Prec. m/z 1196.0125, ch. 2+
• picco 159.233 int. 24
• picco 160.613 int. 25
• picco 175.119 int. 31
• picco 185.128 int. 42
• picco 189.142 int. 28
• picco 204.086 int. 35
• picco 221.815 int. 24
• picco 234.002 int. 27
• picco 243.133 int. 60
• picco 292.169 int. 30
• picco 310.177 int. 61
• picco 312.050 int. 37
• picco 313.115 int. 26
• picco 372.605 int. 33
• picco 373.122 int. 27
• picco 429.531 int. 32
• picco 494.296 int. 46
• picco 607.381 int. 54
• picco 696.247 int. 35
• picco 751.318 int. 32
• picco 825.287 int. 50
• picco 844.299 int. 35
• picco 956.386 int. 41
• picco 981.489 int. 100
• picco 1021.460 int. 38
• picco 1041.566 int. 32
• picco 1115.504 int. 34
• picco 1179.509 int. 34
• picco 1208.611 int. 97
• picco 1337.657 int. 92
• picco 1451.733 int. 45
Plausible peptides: unidentified

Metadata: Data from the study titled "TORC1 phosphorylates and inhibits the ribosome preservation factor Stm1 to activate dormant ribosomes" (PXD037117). The study's record names Saccharomyces cerevisiae and Homo sapiens. Instrument used: Orbitrap Fusion Lumos.